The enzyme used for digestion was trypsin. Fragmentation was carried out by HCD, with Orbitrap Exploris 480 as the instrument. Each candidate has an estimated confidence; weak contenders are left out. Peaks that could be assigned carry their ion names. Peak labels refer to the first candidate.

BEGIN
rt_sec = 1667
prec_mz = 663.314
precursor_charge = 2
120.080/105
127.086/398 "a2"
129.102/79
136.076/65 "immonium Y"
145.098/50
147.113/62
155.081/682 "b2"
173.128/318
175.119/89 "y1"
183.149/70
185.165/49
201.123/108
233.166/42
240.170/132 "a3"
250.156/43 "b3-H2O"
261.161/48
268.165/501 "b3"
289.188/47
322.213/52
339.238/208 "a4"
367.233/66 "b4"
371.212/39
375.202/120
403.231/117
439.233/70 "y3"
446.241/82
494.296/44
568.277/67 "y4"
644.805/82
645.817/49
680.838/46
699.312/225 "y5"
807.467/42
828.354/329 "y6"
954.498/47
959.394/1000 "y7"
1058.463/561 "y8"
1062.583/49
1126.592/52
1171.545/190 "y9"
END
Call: GPLVMEMETYR
Match probability: 0.99
Modifications: none
Elemental formula: C57H92N14O18S2
Monoisotopic mass: 1324.6155 Da
Bonds covered: 8 of 10